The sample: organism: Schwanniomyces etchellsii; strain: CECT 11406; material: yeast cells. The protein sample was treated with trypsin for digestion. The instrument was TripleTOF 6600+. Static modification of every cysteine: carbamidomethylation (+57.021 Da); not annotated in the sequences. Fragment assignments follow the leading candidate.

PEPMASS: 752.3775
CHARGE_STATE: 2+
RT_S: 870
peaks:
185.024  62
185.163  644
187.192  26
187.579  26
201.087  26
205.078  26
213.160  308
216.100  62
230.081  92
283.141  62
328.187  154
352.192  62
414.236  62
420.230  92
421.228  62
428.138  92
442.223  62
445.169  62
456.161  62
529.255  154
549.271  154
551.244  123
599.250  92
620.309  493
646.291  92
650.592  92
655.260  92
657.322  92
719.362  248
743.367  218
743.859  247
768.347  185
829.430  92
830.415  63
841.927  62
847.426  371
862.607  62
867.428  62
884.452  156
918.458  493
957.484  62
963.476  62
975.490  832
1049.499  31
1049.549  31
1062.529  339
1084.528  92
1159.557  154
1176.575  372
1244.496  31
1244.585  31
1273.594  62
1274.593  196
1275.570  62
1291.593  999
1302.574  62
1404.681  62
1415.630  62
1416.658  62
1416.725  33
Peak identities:
420.230	y3 +CIK
549.271	y4 +E
620.309	y5 +A
719.362	y6 +V
847.426	y7 +Q
918.458	y8 +A
975.490	y9 +G
1062.529	y10 +S
1176.575	y11 +N
1291.593	y12 +D
646.291	y12(2+)
1404.681	y13 +I
213.160	b2 +VI
328.187	b3 +D
442.223	b4 +N
529.255	b5 +S
657.322	b7 +GA
884.452	b9 +QV
1084.528	b11 +AE
829.430	y7-H2O
830.415	y7-NH3
957.484	y9-H2O
1159.557	y11-NH3
1273.594	y12-H2O
1274.593	y12-NH3
768.347	b8-NH3
867.428	b9-NH3
185.163	a2
414.236	a4
743.367	p-H2O(2+)
743.859	p-NH3(2+)
201.087	AE internal
216.100	SGA internal
Possible sequences:
#1 VIDNSGAQVAECIK (secure)
Monoisotopic mass: 1502.7399 Da
Intensity explained: 83%
Bonds covered: 11 of 13
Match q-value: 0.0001
Neutral mass: 1502.740 Da